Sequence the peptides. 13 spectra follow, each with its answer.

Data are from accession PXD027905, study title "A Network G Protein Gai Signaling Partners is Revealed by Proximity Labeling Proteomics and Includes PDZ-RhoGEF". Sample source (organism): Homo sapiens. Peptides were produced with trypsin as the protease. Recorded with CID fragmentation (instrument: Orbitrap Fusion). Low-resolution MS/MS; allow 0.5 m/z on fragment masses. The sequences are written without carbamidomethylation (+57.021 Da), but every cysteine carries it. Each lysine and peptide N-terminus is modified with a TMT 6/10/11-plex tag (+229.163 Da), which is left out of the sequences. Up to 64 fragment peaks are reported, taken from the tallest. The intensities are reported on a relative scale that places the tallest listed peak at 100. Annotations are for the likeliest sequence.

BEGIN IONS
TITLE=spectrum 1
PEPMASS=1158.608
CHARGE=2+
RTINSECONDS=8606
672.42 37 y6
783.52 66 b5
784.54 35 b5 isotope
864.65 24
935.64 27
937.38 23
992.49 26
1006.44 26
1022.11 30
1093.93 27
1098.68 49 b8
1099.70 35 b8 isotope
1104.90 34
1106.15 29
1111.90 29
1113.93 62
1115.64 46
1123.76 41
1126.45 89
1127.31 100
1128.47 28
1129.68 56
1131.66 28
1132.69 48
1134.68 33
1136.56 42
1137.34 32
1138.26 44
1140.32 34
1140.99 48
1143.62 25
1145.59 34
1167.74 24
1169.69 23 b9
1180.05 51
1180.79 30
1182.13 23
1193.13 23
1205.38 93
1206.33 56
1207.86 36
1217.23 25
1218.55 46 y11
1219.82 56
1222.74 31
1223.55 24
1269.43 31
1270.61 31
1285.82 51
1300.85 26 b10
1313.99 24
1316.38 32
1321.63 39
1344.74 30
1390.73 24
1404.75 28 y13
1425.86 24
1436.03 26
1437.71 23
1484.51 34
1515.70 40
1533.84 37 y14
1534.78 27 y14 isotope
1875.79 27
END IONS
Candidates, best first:
  LVILDEADAMTQDAQNALR, 90%
Cleavages seen: 6 of 18
Protein match: Replication factor C subunit 5 (RFC5, P40937)
Species: Homo sapiens

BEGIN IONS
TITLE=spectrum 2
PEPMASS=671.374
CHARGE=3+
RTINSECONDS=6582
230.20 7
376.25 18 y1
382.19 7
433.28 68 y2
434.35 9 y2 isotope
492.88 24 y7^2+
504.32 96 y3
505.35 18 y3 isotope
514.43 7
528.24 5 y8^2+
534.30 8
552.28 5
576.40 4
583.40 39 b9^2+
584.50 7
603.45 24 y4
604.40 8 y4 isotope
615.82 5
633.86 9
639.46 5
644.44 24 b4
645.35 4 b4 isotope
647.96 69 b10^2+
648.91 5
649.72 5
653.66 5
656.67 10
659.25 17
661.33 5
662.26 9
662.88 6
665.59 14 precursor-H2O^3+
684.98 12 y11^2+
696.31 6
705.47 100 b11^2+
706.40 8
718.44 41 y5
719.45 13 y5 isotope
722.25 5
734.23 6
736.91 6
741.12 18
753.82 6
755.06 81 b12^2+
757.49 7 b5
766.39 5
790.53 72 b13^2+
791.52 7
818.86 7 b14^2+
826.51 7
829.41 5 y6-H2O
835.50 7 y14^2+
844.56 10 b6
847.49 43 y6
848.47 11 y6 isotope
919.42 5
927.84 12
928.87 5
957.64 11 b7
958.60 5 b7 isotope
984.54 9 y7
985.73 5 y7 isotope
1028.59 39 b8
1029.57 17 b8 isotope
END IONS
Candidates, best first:
  LEGDLSLAHEDVAGK, 99%
Cleavages seen: 12 of 14
Protein match: Protein AHNAK2 (AHNAK2, Q8IVF2)
Species: Homo sapiens

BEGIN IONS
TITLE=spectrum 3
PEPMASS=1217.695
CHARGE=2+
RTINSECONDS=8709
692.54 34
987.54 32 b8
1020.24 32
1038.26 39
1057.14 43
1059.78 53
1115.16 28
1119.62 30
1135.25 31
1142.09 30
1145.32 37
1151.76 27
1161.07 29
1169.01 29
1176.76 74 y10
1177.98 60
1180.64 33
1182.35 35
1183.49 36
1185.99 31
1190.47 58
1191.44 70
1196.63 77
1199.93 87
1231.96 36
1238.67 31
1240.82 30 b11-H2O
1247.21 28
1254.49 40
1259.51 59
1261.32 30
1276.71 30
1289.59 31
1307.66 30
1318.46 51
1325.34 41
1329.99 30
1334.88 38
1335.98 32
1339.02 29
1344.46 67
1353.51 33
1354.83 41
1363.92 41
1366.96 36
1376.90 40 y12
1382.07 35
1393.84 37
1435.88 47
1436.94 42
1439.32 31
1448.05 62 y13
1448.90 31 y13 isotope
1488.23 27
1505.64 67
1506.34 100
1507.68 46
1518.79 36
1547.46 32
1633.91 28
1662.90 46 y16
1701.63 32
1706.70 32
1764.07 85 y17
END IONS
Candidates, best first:
  QVTITGSAASISLAQYLINVR, 90%
Cleavages seen: 5 of 20
Protein match: Poly(rC)-binding protein 2 (PCBP2, Q15366)
Species: Homo sapiens

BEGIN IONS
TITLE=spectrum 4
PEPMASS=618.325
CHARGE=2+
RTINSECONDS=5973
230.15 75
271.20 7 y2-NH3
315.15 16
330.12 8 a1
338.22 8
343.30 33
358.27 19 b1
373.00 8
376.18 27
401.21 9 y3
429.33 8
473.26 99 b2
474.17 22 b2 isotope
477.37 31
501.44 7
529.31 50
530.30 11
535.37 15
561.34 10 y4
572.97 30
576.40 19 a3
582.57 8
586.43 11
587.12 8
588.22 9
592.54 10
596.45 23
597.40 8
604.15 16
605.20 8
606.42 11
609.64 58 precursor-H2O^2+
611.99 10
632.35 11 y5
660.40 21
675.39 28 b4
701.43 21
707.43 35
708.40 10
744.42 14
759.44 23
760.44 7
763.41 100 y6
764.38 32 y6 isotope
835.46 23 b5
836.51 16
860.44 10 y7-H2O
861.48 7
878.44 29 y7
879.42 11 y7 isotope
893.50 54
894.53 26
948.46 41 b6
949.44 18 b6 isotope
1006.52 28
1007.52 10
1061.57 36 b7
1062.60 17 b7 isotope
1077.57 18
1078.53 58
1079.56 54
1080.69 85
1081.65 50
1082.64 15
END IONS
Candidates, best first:
  QDMACLIR, 99%
Cleavages seen: 7 of 7

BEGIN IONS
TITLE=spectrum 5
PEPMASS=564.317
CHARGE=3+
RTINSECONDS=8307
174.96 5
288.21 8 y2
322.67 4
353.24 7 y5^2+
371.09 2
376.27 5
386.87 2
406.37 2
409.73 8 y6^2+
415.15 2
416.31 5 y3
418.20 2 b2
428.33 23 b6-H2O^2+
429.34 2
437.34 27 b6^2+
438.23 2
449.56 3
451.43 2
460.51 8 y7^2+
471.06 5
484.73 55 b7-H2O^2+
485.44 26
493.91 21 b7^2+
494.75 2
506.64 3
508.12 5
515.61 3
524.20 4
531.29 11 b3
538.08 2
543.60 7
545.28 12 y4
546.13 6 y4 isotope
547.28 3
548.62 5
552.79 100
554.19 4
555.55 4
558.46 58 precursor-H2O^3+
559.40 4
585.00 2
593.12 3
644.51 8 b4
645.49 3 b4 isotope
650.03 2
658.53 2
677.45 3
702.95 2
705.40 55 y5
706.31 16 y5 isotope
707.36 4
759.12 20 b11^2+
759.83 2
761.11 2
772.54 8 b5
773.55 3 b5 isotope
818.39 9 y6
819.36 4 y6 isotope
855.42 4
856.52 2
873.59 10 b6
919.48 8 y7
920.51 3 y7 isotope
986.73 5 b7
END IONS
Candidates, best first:
  TSILQTLCEQLR, 99%
Cleavages seen: 10 of 11
Protein match: TNFAIP3-interacting protein 1 (TNIP1, Q15025)
Species: Homo sapiens

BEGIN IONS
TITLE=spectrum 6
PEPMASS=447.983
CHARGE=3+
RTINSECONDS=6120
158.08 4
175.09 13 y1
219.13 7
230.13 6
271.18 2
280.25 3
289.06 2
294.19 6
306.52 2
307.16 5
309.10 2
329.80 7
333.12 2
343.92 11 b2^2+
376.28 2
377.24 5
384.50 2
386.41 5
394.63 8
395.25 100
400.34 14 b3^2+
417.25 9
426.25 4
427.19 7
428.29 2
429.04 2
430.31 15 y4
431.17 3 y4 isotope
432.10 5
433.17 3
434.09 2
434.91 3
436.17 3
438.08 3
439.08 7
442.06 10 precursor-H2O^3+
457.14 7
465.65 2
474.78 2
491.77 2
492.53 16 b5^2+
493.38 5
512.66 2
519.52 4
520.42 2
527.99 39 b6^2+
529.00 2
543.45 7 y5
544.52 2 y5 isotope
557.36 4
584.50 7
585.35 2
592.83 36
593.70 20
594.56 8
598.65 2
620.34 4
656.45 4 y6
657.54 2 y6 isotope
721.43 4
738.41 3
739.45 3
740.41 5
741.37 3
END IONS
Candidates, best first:
  KVIIAALR, 99%
Cleavages seen: 6 of 7
Protein match: G-protein coupled receptor 176 (GPR176, Q14439)
Species: Homo sapiens

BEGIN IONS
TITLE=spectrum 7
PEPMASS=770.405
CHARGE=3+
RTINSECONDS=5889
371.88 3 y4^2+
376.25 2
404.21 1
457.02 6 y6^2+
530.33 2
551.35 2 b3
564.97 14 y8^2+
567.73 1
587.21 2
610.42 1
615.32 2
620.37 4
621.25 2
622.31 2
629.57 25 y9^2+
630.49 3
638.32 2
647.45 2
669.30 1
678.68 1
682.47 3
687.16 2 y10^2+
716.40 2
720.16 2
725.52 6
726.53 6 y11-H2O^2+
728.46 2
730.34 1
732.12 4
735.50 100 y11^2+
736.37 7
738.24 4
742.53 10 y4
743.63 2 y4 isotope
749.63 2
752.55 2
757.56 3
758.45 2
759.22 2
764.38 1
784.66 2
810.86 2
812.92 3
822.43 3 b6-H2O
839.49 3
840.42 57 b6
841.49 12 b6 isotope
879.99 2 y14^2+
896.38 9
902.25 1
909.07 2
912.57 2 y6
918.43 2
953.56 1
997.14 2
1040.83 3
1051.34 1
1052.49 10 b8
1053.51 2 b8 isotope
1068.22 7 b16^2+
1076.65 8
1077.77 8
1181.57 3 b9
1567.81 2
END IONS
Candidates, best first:
  SSFSSDPDESEGIPLKR, 99%
Cleavages seen: 8 of 16
Protein match: Isoform Short of Proliferation marker protein Ki-67 (MKI67, P46013-2)
Species: Homo sapiens

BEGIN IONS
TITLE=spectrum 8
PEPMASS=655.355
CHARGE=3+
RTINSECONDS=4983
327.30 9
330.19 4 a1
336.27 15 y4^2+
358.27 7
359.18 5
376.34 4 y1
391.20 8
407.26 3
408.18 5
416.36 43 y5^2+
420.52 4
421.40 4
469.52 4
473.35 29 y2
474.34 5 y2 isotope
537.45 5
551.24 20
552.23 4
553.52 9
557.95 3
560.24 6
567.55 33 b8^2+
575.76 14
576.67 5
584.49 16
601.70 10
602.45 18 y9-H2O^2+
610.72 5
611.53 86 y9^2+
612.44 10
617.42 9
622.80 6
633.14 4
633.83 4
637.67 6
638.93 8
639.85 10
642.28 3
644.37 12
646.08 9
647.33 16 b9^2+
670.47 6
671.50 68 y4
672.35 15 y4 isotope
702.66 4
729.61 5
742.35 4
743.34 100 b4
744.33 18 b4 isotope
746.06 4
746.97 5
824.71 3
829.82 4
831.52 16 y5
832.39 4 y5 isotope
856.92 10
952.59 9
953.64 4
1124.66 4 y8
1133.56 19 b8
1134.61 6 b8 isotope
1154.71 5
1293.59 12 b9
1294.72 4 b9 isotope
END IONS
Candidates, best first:
  QPCQPPPVCPTPK, 99%
Cleavages seen: 6 of 12

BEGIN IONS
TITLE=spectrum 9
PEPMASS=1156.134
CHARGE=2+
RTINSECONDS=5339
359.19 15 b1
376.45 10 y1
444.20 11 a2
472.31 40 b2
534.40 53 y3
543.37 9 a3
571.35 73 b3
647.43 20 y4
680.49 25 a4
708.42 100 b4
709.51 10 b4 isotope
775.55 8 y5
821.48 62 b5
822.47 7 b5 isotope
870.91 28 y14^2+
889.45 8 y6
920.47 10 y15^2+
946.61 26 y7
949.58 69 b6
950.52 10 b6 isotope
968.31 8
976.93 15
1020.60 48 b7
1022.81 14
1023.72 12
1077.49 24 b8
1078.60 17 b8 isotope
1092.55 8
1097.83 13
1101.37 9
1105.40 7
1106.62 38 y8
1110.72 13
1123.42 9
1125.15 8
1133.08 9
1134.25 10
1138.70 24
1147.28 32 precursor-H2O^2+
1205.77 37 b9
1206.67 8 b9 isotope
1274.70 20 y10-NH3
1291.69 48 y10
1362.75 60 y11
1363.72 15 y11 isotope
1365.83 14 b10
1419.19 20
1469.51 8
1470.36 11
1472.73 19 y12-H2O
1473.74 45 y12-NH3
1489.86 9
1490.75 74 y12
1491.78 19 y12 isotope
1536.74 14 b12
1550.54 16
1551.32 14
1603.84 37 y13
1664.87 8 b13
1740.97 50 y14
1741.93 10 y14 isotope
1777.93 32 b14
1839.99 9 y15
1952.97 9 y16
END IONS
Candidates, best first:
  EIVHIQAGQCGNQIGTK, 99%
Cleavages seen: 15 of 16
Protein match: Tubulin beta-6 chain (TUBB6, Q9BUF5)
Species: Homo sapiens

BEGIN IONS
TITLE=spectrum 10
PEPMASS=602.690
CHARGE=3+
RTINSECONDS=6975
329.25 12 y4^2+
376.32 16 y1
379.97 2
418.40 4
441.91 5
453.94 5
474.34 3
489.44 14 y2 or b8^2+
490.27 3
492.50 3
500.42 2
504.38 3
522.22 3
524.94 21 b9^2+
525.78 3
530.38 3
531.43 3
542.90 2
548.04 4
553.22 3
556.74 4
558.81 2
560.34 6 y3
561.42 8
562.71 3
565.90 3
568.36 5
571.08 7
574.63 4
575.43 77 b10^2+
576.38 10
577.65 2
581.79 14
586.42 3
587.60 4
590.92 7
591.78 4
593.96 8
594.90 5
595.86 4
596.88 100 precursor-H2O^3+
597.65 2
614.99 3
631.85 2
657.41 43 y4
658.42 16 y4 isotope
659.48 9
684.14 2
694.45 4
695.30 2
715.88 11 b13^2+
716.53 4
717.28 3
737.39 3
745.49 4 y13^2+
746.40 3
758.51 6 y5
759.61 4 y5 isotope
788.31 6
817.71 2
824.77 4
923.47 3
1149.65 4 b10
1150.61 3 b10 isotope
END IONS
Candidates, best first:
  SSFANVAAATPAIK, 90%
Cleavages seen: 5 of 13
Protein match: Death-inducer obliterator 1 (DIDO1, Q9BTC0)
Species: Homo sapiens

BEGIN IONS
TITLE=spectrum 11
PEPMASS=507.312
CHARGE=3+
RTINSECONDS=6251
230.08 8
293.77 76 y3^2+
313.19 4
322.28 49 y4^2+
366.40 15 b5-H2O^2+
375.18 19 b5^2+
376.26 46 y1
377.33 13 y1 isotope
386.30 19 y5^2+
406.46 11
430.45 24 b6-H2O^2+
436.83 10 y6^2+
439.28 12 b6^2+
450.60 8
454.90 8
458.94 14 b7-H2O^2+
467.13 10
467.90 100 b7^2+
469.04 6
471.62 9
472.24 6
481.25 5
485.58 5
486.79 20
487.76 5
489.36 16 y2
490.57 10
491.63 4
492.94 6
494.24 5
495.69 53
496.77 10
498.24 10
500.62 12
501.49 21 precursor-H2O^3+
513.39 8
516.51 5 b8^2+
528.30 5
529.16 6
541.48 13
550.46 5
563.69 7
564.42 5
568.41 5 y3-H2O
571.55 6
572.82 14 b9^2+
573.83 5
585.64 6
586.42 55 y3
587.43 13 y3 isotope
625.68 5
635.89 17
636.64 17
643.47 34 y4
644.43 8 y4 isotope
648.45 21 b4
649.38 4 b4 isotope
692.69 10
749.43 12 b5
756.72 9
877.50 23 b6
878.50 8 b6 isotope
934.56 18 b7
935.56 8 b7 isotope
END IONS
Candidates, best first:
  AYIATQGPLK, 99%
Cleavages seen: 6 of 9
Protein match: Receptor-type tyrosine-protein phosphatase gamma (PTPRG, P23470)
Species: Homo sapiens

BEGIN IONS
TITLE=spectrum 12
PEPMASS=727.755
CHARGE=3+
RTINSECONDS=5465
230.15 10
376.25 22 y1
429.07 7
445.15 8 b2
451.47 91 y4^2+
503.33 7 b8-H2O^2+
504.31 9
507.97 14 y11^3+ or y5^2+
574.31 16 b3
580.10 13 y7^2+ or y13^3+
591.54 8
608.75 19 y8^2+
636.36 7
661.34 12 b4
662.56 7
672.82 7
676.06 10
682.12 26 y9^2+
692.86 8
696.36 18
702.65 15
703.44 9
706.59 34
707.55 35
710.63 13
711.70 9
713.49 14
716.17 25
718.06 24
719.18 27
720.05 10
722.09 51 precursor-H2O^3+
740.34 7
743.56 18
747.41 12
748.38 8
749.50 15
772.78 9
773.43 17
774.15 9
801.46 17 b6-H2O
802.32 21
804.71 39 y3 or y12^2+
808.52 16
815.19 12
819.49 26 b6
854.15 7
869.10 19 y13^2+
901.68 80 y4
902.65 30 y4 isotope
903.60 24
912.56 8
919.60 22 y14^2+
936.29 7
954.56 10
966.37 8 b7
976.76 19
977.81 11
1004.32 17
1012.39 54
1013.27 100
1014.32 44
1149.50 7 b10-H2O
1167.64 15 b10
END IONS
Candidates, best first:
  NTESSAFGGSLPAKK, 99%
Cleavages seen: 9 of 14
Protein match: HAUS augmin-like complex subunit 6 (HAUS6, Q7Z4H7)
Species: Homo sapiens

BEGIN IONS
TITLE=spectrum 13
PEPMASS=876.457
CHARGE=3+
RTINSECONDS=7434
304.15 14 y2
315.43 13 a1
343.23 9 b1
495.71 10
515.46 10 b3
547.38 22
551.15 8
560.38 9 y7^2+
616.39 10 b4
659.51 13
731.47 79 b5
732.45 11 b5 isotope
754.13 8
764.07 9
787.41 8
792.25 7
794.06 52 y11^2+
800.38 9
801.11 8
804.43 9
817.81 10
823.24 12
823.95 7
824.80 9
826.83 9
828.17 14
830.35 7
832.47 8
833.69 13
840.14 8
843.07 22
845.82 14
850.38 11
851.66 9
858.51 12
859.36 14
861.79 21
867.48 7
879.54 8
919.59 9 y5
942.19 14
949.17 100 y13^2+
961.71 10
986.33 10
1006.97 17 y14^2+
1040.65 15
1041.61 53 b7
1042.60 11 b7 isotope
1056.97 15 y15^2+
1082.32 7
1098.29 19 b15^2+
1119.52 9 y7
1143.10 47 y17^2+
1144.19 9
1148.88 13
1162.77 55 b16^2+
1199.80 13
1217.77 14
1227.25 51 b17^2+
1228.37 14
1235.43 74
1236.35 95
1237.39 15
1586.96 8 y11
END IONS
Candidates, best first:
  ITATDFYPLQEEAKEEER, 99%
Cleavages seen: 10 of 17
Protein match: Synaptojanin-2 (SYNJ2, O15056)
Species: Homo sapiens